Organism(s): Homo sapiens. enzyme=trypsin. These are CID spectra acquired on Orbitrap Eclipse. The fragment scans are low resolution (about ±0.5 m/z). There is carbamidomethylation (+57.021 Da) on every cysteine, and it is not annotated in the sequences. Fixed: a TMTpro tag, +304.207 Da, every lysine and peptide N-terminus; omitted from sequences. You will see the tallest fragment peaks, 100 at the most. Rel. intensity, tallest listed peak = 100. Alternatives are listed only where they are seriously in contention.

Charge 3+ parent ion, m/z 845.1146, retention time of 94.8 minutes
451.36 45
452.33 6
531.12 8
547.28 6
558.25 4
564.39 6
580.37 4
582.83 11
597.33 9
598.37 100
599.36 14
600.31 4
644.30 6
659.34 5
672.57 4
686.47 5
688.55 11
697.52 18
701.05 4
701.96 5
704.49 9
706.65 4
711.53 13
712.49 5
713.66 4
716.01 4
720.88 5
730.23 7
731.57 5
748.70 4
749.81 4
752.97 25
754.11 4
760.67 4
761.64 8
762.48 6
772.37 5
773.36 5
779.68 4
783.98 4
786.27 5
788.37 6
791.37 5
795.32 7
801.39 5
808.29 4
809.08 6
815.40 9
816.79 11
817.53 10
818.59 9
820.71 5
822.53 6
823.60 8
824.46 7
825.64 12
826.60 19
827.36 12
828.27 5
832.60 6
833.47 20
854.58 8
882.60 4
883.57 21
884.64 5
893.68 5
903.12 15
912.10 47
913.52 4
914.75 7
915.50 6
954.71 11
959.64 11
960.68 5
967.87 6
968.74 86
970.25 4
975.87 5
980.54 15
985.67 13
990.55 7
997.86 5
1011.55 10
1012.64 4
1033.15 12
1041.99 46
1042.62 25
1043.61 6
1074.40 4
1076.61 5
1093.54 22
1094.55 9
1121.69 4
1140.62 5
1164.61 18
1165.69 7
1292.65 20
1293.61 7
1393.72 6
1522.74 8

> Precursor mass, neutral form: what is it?
Take the m/z, subtract 1.00728, multiply what remains by 3, and you get 2532.322 Da.

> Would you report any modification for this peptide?
Reportable modification: yes; oxidation on M2.

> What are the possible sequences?
- SM(+15.99)FFFLAQTEQGDIFK, high, 99%

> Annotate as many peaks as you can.
598.37 y2+, 968.74 b14++, 912.10 b13++, 1041.99 b15++, 451.36 y1+, 752.97 b10-H2O++, 1093.54 b6+, 883.57 y5+, 1292.65 b8+, 833.47 b4+, 826.60 y4+, 697.52 b9++, 1164.61 b7+, 903.12 b13-H2O++, 980.54 b5+, 599.36 y2+ isotope, 711.53 y3+, 1033.15 b15-H2O++, 959.64 b14-H2O++, 688.55 b9-H2O++, 582.83 b7++, 1011.55 y6+, 815.40 b4-H2O+, 1094.55 b6+ isotope, 1522.74 b10+, 854.58 b12++, 1293.61 b8+ isotope, 1165.69 b7+ isotope, 452.33 y1+ isotope, 1393.72 b9+, 1140.62 y7+, 720.88 y10++, 712.49 y3+ isotope, 686.47 b3+, 884.64 y5+ isotope, 580.37 y2-H2O+, 1012.64 y6+ isotope

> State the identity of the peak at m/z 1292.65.
The ion at m/z 1292.65 is b8+, corresponding to the first 8 residues (SMFFFLAQ), charge 1+.